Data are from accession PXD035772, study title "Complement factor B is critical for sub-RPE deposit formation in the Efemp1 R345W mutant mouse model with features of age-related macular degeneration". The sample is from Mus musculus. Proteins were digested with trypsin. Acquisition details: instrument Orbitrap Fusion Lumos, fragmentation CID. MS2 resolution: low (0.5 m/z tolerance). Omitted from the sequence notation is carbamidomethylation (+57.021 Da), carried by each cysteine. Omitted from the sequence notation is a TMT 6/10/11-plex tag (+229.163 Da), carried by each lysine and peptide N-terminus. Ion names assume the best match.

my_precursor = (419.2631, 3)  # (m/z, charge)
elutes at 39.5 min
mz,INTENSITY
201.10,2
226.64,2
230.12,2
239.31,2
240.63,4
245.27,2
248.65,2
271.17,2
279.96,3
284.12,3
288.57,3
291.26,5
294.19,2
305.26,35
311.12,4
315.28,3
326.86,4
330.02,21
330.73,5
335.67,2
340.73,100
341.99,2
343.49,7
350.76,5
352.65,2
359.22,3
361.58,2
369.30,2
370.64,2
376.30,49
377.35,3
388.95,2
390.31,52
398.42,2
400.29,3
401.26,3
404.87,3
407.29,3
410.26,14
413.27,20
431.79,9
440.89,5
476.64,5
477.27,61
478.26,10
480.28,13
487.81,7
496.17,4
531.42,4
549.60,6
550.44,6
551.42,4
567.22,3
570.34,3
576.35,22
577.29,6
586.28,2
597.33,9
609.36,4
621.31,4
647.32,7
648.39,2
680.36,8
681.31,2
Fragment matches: 376.30 y1; 477.27 y2; 576.35 y3; 647.32 y4; 480.28 b2; 609.36 b3; 680.36 b4; 340.73 b4 2+; 390.31 b5 2+; 431.79 b6-H2O 2+; 305.26 b3 2+ or y6 3+; 413.27 precursor-H2O 3+; 377.35 y1 isotope; 478.26 y2 isotope; 577.29 y3 isotope; 648.39 y4 isotope; 681.31 b4 isotope
Candidate: IHEAVTK 0.99
PTMs: only the fixed ones; Molecular formula: C51[13C]8H100N12[15N]2O15; Calculated monoisotopic mass: 1254.7702 Da; Error: -2.1 ppm; Share of listed intensity explained: 68%; Species: Mus musculus; Measured neutral mass: 1254.767 Da; Specificity: one end was not made by the enzyme; Order taken from the database: I1-H2